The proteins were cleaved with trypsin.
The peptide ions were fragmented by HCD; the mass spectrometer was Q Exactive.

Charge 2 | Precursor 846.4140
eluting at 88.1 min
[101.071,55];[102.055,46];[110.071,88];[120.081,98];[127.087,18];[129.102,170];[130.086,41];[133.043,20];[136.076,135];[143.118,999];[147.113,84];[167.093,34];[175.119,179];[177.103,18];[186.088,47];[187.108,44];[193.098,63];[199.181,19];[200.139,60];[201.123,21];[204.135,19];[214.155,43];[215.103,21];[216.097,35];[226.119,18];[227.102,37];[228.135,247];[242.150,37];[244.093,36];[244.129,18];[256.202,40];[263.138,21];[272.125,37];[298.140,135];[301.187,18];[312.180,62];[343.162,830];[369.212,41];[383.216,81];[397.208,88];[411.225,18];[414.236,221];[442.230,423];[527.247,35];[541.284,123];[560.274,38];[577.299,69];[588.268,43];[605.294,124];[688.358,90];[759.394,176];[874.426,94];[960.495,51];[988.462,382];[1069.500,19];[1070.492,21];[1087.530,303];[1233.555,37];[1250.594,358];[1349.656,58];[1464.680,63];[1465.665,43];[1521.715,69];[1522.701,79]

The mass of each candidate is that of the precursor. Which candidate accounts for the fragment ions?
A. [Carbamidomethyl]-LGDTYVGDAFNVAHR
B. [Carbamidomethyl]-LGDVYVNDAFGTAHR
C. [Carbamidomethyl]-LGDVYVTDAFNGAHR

B fits best.

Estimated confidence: fairly confident
Peak annotations:
- 110.071: immonium H
- 120.081: immonium F
- 136.076: immonium Y
- 143.118: a1
- 175.119: y1
- 187.108: int(DV-CO)
- 200.139: a2
- 215.103: int(DV)
- 228.135: b2
- 263.138: int(VY)
- 272.125: int(GDV)
- 312.180: y2
- 343.162: b3
- 383.216: y3
- 414.236: a4
- 442.230: b4
- 541.284: y5
- 577.299: a5
- 605.294: b5
- 688.358: y6
- 759.394: y7
- 874.426: y8
- 988.462: y9
- 1087.530: y10
- 1250.594: y11
- 1349.656: y12
- 1464.680: y13
- 1521.715: y14